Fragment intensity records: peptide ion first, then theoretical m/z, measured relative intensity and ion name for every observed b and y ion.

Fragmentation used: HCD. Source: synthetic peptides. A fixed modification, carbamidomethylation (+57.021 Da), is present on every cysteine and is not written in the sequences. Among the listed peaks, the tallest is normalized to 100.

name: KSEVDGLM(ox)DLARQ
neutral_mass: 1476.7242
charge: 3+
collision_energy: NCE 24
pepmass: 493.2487
mz: [147.076,216.134,244.153,301.666,303.178,308.650,345.177,365.193,374.215,375.184,431.726,438.710,444.245,460.237,487.299,496.224,517.750,552.766,559.272,567.285,588.284,602.326,616.294,666.335,675.322,729.378,749.361,876.413,991.440]
intensity: [20,2,3,2,13,2,3,8,75,52,5,27,10,3,26,17,2,2,10,2,1,100,49,13,1,75,36,4,18]
label: ["y1","b2","y4^2+","y5^2+","y2","b6^2+","b3","b7^2+","y3","y6^2+","y7^2+","b8^2+","b4","y8^2+","y4","b9^2+","y9^2+","b10^2+","b5","y10^2+","b11^2+","y5","b6","b12^2+","y12^2+","b7","y6","b8","b9"]

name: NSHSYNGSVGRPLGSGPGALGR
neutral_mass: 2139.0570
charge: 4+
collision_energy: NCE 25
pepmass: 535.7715
mz: [175.119,232.140,285.672,314.182,339.141,345.224,352.143,380.654,416.262,424.170,426.173,431.918,473.283,505.243,570.336,589.237,597.839,599.287,627.357,647.001,647.373,685.334,690.889,703.279,713.845,719.400,757.361,760.301,785.871,847.333,862.909]
intensity: [6,9,89,18,5,17,5,4,16,7,5,3,61,4,22,4,100,3,5,3,82,9,22,4,7,17,12,10,68,14,8]
label: ["y1","y2","y6^2+","y7^2+","b3","y3","b6^2+","b7^2+","y4","b8^2+","b4","y14^3+","y5","b15^3+","y6","b5","y13^2+","b19^3+","y7","y20^3+","y14^2+","b13^2+","y15^2+","b6","b14^2+","y16^2+","b15^2+","b7","b16^2+","b8","b18^2+"]

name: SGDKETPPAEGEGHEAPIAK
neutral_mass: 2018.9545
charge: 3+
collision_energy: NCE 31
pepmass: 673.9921
mz: [147.113,218.150,383.216,388.183,411.727,428.287,499.324,504.759,517.225,569.280,618.273,653.325,701.852,752.376,796.845,816.897,845.371,901.913,937.432,1008.511,1137.553]
intensity: [36,32,9,7,14,14,12,15,21,11,32,17,100,29,30,13,10,15,10,15,10]
label: ["y1","y2","y7^2+","b4","y8^2+","y4","y5","y10^2+","b5","y11^2+","b6","y13^2+","y14^2+","y15^2+","b16^2+","y16^2+","b17^2+","b18^2+","b19^2+","y10","y11"]